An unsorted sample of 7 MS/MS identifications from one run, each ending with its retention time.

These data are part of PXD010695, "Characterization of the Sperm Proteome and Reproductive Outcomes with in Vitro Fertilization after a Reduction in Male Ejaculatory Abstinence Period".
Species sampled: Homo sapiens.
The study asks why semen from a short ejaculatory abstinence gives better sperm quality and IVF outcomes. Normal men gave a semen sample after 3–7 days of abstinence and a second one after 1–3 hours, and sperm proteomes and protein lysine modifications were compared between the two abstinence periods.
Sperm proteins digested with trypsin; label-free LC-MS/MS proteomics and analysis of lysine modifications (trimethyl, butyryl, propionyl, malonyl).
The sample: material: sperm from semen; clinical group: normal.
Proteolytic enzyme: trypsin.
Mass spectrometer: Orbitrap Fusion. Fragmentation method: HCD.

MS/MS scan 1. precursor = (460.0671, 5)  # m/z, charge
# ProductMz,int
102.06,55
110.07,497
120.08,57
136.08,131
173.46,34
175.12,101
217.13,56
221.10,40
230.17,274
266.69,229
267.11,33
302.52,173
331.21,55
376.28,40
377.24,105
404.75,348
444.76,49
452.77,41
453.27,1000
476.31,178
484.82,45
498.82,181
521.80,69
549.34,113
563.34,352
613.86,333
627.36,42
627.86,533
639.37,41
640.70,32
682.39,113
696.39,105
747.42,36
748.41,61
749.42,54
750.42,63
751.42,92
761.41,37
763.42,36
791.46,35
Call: (tmt)-FVYK(tmt)EEHPFEK(tmt)R, secure, 99%
Assignments: immonium E (102.06), immonium H (110.07), immonium F (120.08), immonium Y (136.08), y1+ (175.12), cleaved tag (230.17), y2++ (266.69), internal-EH (267.11), y5+++ (302.52), y3++ (331.21), b1+ (377.24), y4++ (404.75), y5-NH3++ (444.76), y5++ (453.27), b2+ (476.31), b4++ (498.82), y6++ (521.80), b5++ (563.34), b6++ (627.86), b3+ (639.37), y11+++ (640.70), b7++ (696.39), y4-NH3+ (791.46)
tR = 19.7 min

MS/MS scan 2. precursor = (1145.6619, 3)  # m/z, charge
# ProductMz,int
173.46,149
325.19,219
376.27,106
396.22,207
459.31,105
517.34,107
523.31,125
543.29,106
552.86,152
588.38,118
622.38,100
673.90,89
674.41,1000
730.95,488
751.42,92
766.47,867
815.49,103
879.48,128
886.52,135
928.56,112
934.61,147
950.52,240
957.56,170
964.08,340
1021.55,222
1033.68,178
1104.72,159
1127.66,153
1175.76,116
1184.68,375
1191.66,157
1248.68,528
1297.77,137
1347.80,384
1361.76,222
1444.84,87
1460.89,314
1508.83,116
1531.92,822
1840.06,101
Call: (tmt)-K(tmt)LAYVAAGDLAPINAFIGGLAAQEVM(ox)K(tmt), secure, 99%
Assignments: internal-PIN (325.19), y1+ (376.27), internal-APIN (396.22), y2-CH4SO+ (459.31), b5++ (517.34), y2+ (523.31), internal-PINAF (543.29), b6++ (552.86), b7++ (588.38), y3+ (622.38), b9++ (674.41), b10++ (730.95), y4+ (751.42), b11++ (766.47), y5-CH4SO+ (815.49), y5+ (879.48), y6-CH4SO+ (886.52), b14++ (928.56), b4+ (934.61), y6+ (950.52), y7-CH4SO+ (957.56), b15++ (964.08), y7+ (1021.55), b5+ (1033.68), b6+ (1104.72), y9-CH4SO+ (1127.66), b7+ (1175.76), y10-CH4SO+ (1184.68), y9+ (1191.66), y10+ (1248.68), y11-CH4SO+ (1297.77), b9+ (1347.80), y11+ (1361.76), y12-CH4SO+ (1444.84), b10+ (1460.89), y12+ (1508.83), b11+ (1531.92), y16-CH4SO+ (1840.06)
tR = 36.2 min

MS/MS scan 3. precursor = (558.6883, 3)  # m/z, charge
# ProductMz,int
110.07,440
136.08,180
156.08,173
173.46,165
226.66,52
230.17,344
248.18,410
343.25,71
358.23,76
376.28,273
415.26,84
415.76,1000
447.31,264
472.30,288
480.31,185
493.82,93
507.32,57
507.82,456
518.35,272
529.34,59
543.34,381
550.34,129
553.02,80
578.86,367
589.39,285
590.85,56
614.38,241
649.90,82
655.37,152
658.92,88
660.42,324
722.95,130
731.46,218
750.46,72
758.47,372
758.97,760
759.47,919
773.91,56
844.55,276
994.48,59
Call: (tmt)-QK(tmt)DLAAAAAK(tmt), secure, 99%
Assignments: cleaved tag (230.17), b1+ (358.23), y1+ (376.28), b3++ (415.76), y2+ (447.31), b4++ (472.30), b5++ (507.82), y3+ (518.35), b6++ (543.34), p-NH3+++ (553.02), b7++ (578.86), y4+ (589.39), b8++ (614.38), b9++ (649.90), y9++ (658.92), y5+ (660.42), y6+ (731.46), y7+ (844.55)
tR = 16.9 min

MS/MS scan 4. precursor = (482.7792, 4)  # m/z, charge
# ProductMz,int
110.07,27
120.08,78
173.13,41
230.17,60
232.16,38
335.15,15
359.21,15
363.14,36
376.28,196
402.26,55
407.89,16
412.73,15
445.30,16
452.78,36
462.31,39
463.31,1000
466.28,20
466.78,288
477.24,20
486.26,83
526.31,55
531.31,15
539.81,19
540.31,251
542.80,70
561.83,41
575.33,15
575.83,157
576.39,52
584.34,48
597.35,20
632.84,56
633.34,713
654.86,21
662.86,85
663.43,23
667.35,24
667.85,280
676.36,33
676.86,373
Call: (tmt)-ESK(tmt)EFADSISK(tmt), secure, 99%
Assignments: immonium F (120.08), cleaved tag (230.17), y2++ (232.16), b1+ (359.21), y1+ (376.28), b3++ (402.26), y2-H2O+ (445.30), y2+ (463.31), b4++ (466.78), b5-H2O++ (531.31), b5++ (540.31), b6++ (575.83), y3+ (576.39), b7++ (633.34), y4+ (663.43), b8-H2O++ (667.85), b8++ (676.86)
tR = 20.1 min

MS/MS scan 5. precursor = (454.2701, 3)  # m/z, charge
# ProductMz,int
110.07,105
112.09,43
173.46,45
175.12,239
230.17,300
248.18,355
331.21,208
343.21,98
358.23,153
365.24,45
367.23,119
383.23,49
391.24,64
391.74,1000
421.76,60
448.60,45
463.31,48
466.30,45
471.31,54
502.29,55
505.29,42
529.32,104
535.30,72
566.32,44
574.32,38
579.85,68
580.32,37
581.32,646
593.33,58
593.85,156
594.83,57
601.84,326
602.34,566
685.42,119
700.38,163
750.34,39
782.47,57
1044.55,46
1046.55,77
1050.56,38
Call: (tmt)-QINDK(tmt)ER, secure, 98%
Assignments: immonium R-NH3 (112.09), y1+ (175.12), cleaved tag (230.17), y3++ (331.21), b1+ (358.23), p-NH3+++ (448.60), b2+ (471.31), y6++ (502.29), b5++ (529.32), b6++ (593.85), internal-DK(tmt)E (602.34), b4+ (700.38)
tR = 11.1 min

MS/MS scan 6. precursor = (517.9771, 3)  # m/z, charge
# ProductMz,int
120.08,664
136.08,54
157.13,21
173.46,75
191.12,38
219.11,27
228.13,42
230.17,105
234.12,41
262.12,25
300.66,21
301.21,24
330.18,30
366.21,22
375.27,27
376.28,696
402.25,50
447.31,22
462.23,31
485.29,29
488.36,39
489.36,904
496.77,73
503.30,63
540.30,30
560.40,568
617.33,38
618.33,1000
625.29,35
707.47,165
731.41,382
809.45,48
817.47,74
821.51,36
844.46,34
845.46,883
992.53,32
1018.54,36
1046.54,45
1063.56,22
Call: (tmt)-ATTDLNFALK(tmt), secure, 99%
Assignments: immonium F (120.08), internal-FA-CO (191.12), internal-FA (219.11), internal-LN (228.13), cleaved tag (230.17), internal-NF-CO (234.12), internal-NF (262.12), b1+ (301.21), y1+ (376.28), b2+ (402.25), b3-H2O+ (485.29), y2+ (489.36), b3+ (503.30), y3+ (560.40), b4+ (618.33), y4+ (707.47), b5+ (731.41), y5+ (821.51), b6+ (845.46), b7+ (992.53), b8-NH3+ (1046.54), b8+ (1063.56)
tR = 27.4 min

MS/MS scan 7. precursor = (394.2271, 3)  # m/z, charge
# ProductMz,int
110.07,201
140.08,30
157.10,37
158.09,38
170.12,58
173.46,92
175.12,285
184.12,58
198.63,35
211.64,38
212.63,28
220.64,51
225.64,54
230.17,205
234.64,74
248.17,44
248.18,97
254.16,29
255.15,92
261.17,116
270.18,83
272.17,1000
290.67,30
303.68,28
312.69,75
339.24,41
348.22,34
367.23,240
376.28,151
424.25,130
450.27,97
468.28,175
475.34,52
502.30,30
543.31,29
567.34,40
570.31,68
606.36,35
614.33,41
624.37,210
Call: (tmt)-HTVGVADPR, secure, 99%
Assignments: immonium H (110.07), internal-VG (157.10), y1-NH3+ (158.09), y1+ (175.12), b1++ (184.12), b2-H2O++ (225.64), cleaved tag (230.17), b2++ (234.64), y2-H2O+ (254.16), y2-NH3+ (255.15), y2+ (272.17), b4-H2O++ (303.68), b4++ (312.69), a1+ (339.24), b1+ (367.23), b2-H2O+ (450.27), b2+ (468.28), b3+ (567.34), b4-H2O+ (606.36), y6+ (614.33), b4+ (624.37)
tR = 10.4 min